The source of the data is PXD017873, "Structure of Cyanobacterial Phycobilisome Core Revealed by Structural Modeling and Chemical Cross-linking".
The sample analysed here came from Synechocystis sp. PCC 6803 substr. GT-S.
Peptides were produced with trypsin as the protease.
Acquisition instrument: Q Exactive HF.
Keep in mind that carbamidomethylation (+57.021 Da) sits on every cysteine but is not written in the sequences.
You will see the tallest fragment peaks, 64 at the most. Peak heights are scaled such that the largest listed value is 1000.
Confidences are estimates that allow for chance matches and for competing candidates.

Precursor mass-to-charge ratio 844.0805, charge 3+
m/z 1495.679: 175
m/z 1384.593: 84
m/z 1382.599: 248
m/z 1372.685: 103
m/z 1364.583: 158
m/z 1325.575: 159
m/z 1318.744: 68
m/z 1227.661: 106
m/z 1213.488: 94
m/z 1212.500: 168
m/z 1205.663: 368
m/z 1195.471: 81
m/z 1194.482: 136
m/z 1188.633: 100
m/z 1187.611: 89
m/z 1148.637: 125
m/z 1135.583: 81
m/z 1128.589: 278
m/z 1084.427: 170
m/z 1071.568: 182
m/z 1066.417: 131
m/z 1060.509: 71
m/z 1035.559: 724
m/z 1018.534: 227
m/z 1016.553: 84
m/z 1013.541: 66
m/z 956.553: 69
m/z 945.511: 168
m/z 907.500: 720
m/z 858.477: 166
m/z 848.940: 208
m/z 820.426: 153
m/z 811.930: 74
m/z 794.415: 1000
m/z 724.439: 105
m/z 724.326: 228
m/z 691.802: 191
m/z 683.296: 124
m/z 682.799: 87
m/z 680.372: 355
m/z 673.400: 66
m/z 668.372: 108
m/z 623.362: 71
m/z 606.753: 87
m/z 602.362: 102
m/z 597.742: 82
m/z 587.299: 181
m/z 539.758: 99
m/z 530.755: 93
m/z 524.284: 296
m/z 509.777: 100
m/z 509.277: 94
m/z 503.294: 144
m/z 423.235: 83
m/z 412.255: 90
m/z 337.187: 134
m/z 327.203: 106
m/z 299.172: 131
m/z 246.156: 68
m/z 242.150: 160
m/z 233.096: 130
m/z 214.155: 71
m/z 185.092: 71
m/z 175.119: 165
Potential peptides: {"EMSDQDHLQQLGIQINGVTFTR": 0.99}
PTMs: none
Chemical formula: C107H172N32O37S
Bonds covered: 12 of 21
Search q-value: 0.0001
Protein's organism: Synechocystis sp.
Observed mass: 2529.220 Da
Fragment matches:
  794.415 y7
  1035.559 y9
  907.500 y8
  1205.663 y11
  680.372 y6
  524.284 y4
  1382.599 b12
  1018.534 y9-NH3
  691.802 b12++
  1495.679 b13
  1084.427 b9
  1212.500 b10
  175.119 y1
  242.150 int LQ
  1325.575 b11
  1364.583 b12-H2O
  1194.482 b10-H2O
  299.172 int QLG
  1066.417 b9-H2O
  233.096 a2
  1148.637 y10
  683.296 b12-NH3++
  1188.633 y11-NH3
  509.777 y9-NH3++
  509.277 y9-H2O++
  412.255 int QLGI
  606.753 b10++
  682.799 b12-H2O++
  423.235 y3
  597.742 b10-H2O++
  1135.583 y20++
  1195.471 b10-NH3
  214.155 int LQ-CO
  1318.744 y12